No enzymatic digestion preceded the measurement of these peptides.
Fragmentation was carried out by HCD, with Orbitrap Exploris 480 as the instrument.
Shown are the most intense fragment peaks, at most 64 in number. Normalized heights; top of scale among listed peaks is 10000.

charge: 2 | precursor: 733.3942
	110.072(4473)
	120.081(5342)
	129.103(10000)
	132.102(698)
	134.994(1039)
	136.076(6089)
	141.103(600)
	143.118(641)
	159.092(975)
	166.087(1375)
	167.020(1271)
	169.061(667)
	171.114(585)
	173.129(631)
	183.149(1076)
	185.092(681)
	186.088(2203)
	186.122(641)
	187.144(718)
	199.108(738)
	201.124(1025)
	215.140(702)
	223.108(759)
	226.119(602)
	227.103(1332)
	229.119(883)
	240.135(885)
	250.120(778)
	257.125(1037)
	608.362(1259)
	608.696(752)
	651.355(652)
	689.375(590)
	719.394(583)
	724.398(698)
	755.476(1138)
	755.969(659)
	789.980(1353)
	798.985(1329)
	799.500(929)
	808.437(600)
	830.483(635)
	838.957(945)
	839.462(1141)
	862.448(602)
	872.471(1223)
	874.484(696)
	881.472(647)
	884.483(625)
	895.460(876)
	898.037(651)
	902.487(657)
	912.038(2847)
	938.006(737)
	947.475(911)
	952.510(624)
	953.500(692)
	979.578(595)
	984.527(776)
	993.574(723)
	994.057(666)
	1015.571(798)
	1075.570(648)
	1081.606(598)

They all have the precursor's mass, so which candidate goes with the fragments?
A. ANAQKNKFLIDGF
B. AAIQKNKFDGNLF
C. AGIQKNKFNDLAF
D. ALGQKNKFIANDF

A, ANAQKNKFLIDGF. Match counts for b and y ions: 8 for A, 1 for B, 1 for C and 1 for D.

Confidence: very strong
Interpreted peaks: 120.081 [imm(F)] | 186.088 [b(2)+] | 166.087 [y(1)+] | 839.462 [y(7)+] | 257.125 [b(3)+] | 1015.571 [b(9)+] | 223.108 [y(2)+] | 169.061 [b(2)-NH3+] | 902.487 [b(8)+] | 884.483 [b(8)-H2O+] | 1081.606 [y(9)+]